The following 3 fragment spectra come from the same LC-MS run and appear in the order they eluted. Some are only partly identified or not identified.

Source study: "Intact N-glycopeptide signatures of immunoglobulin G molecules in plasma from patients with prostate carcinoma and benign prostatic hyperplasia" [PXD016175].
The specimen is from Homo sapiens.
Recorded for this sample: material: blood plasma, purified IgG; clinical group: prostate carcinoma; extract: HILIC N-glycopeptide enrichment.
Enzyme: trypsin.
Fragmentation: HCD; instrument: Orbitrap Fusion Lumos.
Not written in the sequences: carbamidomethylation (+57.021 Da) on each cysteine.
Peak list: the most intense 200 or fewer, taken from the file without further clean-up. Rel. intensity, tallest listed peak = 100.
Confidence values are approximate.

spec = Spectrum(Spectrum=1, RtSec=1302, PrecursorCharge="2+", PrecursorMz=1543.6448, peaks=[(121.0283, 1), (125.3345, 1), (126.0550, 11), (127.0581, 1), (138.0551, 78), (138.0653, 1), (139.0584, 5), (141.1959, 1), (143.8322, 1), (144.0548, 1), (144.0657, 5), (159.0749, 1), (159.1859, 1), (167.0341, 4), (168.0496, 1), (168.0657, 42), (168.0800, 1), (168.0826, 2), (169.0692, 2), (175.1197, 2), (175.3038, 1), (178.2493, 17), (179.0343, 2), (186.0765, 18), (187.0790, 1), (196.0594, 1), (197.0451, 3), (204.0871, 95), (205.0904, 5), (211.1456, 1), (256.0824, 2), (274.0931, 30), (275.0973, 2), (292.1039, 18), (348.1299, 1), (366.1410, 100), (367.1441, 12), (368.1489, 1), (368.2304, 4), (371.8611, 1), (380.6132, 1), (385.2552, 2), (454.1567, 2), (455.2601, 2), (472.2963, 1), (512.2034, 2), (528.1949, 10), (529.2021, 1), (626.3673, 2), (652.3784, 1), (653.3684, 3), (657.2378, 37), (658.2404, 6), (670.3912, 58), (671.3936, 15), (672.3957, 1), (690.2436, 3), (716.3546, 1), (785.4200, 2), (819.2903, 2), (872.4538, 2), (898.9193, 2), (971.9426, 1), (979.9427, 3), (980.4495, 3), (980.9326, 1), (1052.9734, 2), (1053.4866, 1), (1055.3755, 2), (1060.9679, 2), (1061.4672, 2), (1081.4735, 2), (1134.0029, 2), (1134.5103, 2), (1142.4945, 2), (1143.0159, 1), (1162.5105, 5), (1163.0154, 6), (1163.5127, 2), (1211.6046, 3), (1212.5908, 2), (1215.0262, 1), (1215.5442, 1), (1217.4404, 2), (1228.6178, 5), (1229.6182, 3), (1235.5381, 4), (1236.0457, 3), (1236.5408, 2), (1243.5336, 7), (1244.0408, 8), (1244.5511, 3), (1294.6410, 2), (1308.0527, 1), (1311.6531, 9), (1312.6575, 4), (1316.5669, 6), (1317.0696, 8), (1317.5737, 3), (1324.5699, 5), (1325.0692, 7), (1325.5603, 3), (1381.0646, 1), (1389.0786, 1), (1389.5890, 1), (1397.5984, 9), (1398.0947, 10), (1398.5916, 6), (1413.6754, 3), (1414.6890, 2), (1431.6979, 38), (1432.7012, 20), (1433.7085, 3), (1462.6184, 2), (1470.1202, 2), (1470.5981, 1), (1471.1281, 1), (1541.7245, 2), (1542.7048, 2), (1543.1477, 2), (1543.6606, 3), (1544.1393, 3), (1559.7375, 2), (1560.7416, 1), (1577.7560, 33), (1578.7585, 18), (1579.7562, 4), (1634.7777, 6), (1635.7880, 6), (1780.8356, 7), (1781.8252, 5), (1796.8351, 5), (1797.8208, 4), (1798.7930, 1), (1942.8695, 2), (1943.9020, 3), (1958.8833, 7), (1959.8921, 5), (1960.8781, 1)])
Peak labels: 366.1410 [oxonium HexHexNAc] | 204.0871 [oxonium HexNAc] | 138.0551 [oxonium HexNAc fragment] | 670.3912 [y6] | 168.0657 [oxonium HexNAc-2H2O] | 1431.6979 [Y1] | 657.2378 [oxonium HexHexNAcNeuAc] | 1577.7560 [Y1+Fuc] | 274.0931 [oxonium NeuAc-H2O] | 1432.7012 [Y1 13C] | 186.0765 [oxonium HexNAc-H2O] | 292.1039 [oxonium NeuAc] | 1578.7585 [Y1+Fuc 13C] | 671.3936 [y6 13C] | 367.1441 [oxonium HexHexNAc 13C] | 528.1949 [oxonium Hex2HexNAc] | 1958.8833 [Y4] | 1780.8356 [Y2+Fuc] | 1634.7777 [Y2] | 658.2404 [oxonium HexHexNAcNeuAc 13C] | 1635.7880 [Y2 13C] | 1228.6178 [Y0] | 1781.8252 [Y2+Fuc 13C] | 144.0657 [oxonium HexNAc fragment] | 1959.8921 [Y4 13C] | 205.0904 [oxonium HexNAc 13C] | 1796.8351 [Y3] | 139.0584 [oxonium HexNAc fragment 13C] | 1579.7562 [Y1+Fuc 13C2] | 368.2304 [y3-NH3] | 653.3684 [y6-NH3] | 1433.7085 [Y1 13C2] | 1543.6606 [precursor++ 13C] | 980.4495 [Y4++ 13C] | 979.9427 [Y4++] | 1229.6182 [Y0 13C] | 275.0973 [oxonium NeuAc-H2O 13C] | 872.4538 [y8] | 169.0692 [oxonium HexNAc-2H2O 13C] | 385.2552 [y3] | 1060.9679 [Y5++] | 898.9193 [Y3++] | 175.1197 [y1] | 1543.1477 [precursor++] | 1061.4672 [Y5++ 13C] | 512.2034 [oxonium HexHexNAcFuc] | 785.4200 [y7] | 455.2601 [y4-NH3] | 672.3957 [y6 13C2] | 529.2021 [oxonium Hex2HexNAc 13C] | 187.0790 [oxonium HexNAc-H2O 13C] | 368.1489 [oxonium HexHexNAc 13C2] | 652.3784 [y6-H2O] | 472.2963 [y4] | 211.1456 [internal-PL]
Matches:
#1 EN(+1856.66)ISDPTSPLR at M+1 | 90%
Intensity explained: 76%
Protein: Immunoglobulin J chain (JCHAIN, P01591)
Position in protein: 70-80
Precursor neutral mass: 3085.275 Da (M+1 peak)
Order not shown by the fragments: E1-I3, P6-T7, P9-L10

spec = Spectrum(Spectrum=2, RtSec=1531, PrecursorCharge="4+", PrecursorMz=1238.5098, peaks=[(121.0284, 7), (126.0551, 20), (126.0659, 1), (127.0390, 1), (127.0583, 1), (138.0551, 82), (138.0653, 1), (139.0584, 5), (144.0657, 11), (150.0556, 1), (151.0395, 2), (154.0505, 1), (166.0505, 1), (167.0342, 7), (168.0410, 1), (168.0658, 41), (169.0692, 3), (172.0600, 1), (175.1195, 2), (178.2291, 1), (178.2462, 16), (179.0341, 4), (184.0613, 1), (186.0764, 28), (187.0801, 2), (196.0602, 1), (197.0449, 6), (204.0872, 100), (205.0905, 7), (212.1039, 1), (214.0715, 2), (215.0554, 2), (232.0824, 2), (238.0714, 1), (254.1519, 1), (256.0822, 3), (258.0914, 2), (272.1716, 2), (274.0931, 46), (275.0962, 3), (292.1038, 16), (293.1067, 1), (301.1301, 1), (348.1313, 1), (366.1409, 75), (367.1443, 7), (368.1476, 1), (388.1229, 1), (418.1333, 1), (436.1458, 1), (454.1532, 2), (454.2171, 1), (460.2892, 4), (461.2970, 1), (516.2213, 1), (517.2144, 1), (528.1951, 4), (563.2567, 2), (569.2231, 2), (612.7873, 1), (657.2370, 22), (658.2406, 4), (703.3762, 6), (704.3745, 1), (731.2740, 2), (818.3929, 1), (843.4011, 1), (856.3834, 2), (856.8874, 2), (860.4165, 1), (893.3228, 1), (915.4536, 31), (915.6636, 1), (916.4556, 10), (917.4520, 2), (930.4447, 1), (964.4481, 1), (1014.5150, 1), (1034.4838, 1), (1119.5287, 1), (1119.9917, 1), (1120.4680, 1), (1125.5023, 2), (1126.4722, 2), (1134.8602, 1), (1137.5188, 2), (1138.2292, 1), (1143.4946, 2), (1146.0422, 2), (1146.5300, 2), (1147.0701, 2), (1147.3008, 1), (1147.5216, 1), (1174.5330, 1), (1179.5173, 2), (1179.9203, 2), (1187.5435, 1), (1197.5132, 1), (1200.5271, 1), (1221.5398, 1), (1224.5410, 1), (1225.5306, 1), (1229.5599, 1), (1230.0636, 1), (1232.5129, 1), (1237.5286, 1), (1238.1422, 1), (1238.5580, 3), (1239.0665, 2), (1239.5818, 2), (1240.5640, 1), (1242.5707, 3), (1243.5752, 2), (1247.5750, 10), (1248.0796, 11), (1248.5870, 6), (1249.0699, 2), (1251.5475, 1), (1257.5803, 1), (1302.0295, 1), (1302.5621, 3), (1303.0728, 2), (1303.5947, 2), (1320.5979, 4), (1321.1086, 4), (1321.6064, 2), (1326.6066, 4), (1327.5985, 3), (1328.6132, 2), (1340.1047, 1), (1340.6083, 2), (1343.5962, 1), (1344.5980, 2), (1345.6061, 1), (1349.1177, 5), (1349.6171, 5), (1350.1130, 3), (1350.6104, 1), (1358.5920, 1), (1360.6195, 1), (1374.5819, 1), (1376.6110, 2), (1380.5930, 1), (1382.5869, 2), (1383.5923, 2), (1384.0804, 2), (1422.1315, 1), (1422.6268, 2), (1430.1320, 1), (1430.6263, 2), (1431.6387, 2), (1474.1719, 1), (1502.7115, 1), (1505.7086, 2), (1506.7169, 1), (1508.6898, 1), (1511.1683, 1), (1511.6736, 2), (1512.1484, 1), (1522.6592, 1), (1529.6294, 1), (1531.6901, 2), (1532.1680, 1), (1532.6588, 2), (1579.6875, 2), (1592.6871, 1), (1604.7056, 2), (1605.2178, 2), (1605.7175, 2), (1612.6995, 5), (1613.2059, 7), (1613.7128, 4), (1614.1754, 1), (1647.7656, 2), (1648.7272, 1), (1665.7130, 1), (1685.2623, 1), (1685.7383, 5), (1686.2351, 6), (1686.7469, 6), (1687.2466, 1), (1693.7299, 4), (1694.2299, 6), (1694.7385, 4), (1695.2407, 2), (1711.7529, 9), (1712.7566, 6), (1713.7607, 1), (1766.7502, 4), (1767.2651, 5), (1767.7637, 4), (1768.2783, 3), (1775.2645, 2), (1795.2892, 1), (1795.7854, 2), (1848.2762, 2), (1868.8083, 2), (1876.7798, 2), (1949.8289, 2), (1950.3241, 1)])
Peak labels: no assignments
Matches: unknown
Precursor neutral mass: 4950.010 Da

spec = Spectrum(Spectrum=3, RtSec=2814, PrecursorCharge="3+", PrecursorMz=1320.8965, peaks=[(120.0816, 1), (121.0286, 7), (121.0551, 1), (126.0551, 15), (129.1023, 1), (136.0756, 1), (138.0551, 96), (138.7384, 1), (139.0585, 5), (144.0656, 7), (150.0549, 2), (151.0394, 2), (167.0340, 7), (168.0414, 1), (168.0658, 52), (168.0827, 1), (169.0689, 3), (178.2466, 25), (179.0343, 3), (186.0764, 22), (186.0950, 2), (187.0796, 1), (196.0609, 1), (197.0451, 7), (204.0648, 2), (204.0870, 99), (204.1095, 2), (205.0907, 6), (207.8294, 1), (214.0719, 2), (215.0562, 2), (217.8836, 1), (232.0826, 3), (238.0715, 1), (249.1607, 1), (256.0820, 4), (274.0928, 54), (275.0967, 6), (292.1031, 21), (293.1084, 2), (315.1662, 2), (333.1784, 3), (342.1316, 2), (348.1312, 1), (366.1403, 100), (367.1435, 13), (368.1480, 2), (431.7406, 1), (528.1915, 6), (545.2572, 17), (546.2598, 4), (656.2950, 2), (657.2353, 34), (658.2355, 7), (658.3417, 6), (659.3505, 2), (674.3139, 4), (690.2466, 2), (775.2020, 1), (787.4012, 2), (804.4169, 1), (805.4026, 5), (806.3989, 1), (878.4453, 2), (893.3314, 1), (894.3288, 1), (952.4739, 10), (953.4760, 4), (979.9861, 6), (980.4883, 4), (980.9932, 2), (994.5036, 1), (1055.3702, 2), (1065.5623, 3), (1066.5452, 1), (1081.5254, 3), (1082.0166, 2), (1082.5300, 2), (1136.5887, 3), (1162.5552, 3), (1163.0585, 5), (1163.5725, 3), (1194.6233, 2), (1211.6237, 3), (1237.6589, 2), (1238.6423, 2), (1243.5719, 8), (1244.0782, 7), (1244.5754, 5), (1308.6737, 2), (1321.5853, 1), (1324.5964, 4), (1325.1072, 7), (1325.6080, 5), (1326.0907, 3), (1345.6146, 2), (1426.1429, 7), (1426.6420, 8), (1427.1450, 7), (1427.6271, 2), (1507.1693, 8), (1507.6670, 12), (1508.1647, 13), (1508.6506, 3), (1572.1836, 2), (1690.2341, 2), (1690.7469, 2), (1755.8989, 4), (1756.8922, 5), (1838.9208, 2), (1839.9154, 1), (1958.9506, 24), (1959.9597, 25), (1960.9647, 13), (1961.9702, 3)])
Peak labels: 366.1403 [oxonium HexHexNAc] | 204.0870 [oxonium HexNAc] | 138.0551 [oxonium HexNAc fragment] | 274.0928 [oxonium NeuAc-H2O] | 168.0658 [oxonium HexNAc-2H2O] | 657.2353 [oxonium HexHexNAcNeuAc] | 1959.9597 [Y1 13C] | 1958.9506 [Y1] | 186.0764 [oxonium HexNAc-H2O] | 292.1031 [oxonium NeuAc] | 545.2572 [y5] | 1960.9647 [Y1 13C2] | 367.1435 [oxonium HexHexNAc 13C] | 952.4739 [y8] | 1243.5719 [Y4++] | 658.2355 [oxonium HexHexNAcNeuAc 13C] | 1244.0782 [Y4++ 13C] | 1325.1072 [Y5++ 13C] | 144.0656 [oxonium HexNAc fragment] | 528.1915 [oxonium Hex2HexNAc] | 205.0907 [oxonium HexNAc 13C] | 275.0967 [oxonium NeuAc-H2O 13C] | 979.9861 [Y1++] | 658.3417 [y6] | 1756.8922 [Y0 13C] | 139.0585 [oxonium HexNAc fragment 13C] | 1244.5754 [Y4++ 13C2] | 805.4026 [y7] | 1325.6080 [Y5++ 13C2] | 1163.0585 [Y3++ 13C] | 546.2598 [y5 13C] | 980.4883 [Y1++ 13C] | 1324.5964 [Y5++] | 953.4760 [y8 13C] | 674.3139 [b7-NH3] | 1755.8989 [Y0] | 169.0689 [oxonium HexNAc-2H2O 13C] | 1081.5254 [b10-NH3] | 1136.5887 [y10] | 1162.5552 [Y3++] | 1065.5623 [y9] | 333.1784 [y3] | 1961.9702 [Y1 13C3] | 1211.6237 [b11] | 1194.6233 [b11-NH3] | 293.1084 [oxonium NeuAc 13C] | 1082.5300 [b10-NH3 13C] | 787.4012 [b8-NH3] | 659.3505 [y6 13C] | 1308.6737 [b12] | 980.9932 [Y1++ 13C2] | 1237.6589 [y11] | 878.4453 [Y0++] | 315.1662 [y3-H2O] | 368.1480 [oxonium HexHexNAc 13C2] | 804.4169 [b8] | 806.3989 [y7 13C] | 187.0796 [oxonium HexNAc-H2O 13C] | 129.1023 [y1-H2O] | 249.1607 [a2] | 120.0816 [imm F]
Matches:
#1 YLGN(+2204.77)ATAIFFLPDEGK | 90%
Intensity explained: 80%
Protein: Alpha-1-antitrypsin (SERPINA1, P01009)
Position in protein: 268-283
Precursor neutral mass: 3959.668 Da
Order not shown by the fragments: Y1-A5, E14-K16